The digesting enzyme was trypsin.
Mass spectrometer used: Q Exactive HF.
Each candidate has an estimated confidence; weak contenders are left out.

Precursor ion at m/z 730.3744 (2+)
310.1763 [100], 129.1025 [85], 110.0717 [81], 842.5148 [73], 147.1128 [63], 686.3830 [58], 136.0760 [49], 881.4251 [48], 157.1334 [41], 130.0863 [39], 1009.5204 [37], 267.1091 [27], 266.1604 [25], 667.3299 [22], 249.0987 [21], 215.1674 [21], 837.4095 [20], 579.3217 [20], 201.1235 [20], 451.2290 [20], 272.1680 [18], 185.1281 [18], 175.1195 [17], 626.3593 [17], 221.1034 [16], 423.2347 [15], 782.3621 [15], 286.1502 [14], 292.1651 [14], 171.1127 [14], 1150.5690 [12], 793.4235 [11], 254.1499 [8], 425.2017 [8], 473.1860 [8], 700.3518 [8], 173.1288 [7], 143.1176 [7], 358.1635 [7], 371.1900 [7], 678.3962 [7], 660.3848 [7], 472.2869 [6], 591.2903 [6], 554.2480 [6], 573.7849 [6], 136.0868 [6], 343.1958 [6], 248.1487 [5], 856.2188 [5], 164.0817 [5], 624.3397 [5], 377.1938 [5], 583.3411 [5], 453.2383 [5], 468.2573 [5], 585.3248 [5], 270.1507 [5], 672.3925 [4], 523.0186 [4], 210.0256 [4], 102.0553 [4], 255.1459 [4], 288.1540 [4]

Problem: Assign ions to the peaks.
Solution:
y1 +K: 147.11
y2 +Y: 310.18
y3 +D: 425.20
y4 +E: 554.25
y5 +L: 667.33
y6 +D: 782.36
y7 +V: 881.43
y8 +K: 1009.52
y9^2 +H: 573.78
b2 +AL: 185.13
b4 +EH: 451.23
b5 +K: 579.32
b6 +V: 678.40
b7 +D: 793.42
b10 +LED: 1150.57
y1-H2O: 129.10
y1-NH3: 130.09
y2-H2O: 292.17
b6-H2O: 660.38
a2: 157.13
a4: 423.23
internal EH-H2O: 249.10
internal HK: 266.16
internal EH: 267.11
internal KVD: 343.20
internal DLE: 358.16
internal DLED: 473.19
imm. E: 102.06
imm. H: 110.07
imm. Y: 136.08

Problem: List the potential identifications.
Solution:
1) ALEHKVDLEDYK - 99%

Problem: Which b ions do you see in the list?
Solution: b2, b4, b5, b6, b7 and b10.

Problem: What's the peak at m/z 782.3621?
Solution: Ion y6 is the peak at m/z 782.3621: the last 6 residues (DLEDYK), charge 1+.

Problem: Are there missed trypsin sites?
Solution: Cleavage was missed after K5, for a total of 1.